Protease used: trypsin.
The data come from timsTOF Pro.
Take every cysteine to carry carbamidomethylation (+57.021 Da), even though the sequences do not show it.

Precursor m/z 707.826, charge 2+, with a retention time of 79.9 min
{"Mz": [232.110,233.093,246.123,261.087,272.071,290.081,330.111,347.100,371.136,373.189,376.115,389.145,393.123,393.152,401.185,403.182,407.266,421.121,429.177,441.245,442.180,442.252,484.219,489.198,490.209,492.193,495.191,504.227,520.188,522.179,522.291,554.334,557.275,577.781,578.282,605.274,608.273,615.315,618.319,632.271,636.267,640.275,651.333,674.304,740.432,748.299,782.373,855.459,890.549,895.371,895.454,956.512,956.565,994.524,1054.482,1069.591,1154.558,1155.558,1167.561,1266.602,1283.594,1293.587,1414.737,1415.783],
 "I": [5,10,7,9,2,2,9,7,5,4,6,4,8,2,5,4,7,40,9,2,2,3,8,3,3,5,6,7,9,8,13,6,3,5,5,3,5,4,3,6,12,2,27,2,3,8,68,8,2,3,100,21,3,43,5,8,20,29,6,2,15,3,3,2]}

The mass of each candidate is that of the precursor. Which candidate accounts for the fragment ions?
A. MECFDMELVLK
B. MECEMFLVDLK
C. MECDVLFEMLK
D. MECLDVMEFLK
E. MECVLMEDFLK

E fits best.

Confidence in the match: very high
Peak annotations:
- a2+, 233.09
- b2+, 261.09
- int(EC-H2O), 272.07
- int(EC), 290.08
- int(ECV-H2O), 371.14
- int(CVL), 373.19
- int(MED), 376.12
- int(ECV), 389.15
- a3+, 393.12
- y3+, 407.27
- b3+, 421.12
- int(LMED), 489.20
- a4+, 492.19
- int(CVLM), 504.23
- b4+, 520.19
- y4+, 522.29
- y9++, 577.78
- y9++ isotope, 578.28
- y5+, 651.33
- y6+, 782.37
- y7+, 895.45
- y8+, 994.52
- y9+, 1154.56
- y10+, 1283.59